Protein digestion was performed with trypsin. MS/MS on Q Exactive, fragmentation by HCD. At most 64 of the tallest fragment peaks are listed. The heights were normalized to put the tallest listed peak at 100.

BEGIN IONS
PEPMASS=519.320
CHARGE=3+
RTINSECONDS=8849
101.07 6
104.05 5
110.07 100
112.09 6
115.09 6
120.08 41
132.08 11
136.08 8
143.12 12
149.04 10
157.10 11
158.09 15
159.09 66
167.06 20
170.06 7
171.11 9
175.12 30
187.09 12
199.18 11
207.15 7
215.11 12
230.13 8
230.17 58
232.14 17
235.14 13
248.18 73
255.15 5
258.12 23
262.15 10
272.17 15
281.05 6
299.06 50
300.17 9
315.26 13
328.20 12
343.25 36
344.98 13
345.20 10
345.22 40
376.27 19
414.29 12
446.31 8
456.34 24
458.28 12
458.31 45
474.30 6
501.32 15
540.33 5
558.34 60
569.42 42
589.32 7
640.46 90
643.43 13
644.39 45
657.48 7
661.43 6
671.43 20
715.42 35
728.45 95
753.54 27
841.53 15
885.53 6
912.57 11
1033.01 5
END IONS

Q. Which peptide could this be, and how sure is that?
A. (tmt)-IASGLGLAWIIGR
P(correct): 99%

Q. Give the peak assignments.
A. R-NH3 immonium (112.09); GL-CO internal (143.12); y1-NH3 (158.09); W immonium (159.09); GL internal (171.11); y1 (175.12); y2-NH3 (215.11); AW-CO internal (230.13); whole tag (230.17); y2 (232.14); AW internal (258.12); WI-CO internal (272.17); WI internal (300.17); a1 (315.26); y3-NH3 (328.20); b1 (343.25); y3 (345.22); b2 (414.29); y4 (458.31); b3 (501.32); b4-H2O (540.33); b4 (558.34); a5 (643.43); y5 (644.39); b5 (671.43); y6 (715.42); b6 (728.45); b7 (841.53); y8 (885.53); b8 (912.57)

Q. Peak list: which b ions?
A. b1, b2, b3, b4, b5, b6, b7 and b8.

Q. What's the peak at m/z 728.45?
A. mz=728.45; ion=b6; description=the first 6 residues (IASGLG), charge 1+

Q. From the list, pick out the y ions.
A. y1, y2, y3, y4, y5, y6 and y8.